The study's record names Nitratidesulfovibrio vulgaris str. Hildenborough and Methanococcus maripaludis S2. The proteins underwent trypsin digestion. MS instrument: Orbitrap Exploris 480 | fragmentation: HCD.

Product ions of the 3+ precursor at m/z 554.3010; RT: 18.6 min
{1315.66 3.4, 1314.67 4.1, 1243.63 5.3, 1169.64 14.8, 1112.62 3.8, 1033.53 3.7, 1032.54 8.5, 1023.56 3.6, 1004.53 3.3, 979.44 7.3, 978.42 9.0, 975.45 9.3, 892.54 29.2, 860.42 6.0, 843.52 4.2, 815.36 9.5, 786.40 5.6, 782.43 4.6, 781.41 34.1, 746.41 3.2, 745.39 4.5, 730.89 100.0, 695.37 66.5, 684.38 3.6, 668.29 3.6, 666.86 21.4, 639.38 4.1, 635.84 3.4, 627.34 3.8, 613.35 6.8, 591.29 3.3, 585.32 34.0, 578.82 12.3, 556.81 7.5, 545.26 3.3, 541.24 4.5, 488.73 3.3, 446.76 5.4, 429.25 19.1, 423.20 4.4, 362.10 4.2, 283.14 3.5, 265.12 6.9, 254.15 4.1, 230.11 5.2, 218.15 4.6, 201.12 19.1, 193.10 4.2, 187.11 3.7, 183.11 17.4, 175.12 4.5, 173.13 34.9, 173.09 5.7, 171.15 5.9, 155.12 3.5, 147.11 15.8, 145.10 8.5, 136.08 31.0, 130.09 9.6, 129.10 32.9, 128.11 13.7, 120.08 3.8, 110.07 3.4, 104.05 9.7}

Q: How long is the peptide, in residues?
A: Number of residues: 17.

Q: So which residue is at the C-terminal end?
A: Lysine [K].

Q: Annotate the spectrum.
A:
147.11: y(1) +K
218.15: y(2) +A
429.25: y(5) +PGG
639.38: y(7) +PL
892.54: y(9) +PR
1112.62: y(11) +GY
556.81: y(11)++
1169.64: y(12) +G
585.32: y(12)++
666.86: y(13)++ +Y
695.37: y(14)++ +G
730.89: y(15)++ +A
781.41: y(16)++ +T
201.12: b(2) +VT
129.10: y(1)-H2O
130.09: y(1)-NH3
183.11: b(2)-H2O
254.15: b(3)-H2O
173.13: a(2)
145.10: int(TA-CO)
173.09: int(TA)
230.11: int(TAG)
283.14: int(PGGA)
136.08: imm Y

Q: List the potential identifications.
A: VTAGYGGYPRPLPGGAK (near certain)

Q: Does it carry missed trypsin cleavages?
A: Count: 0.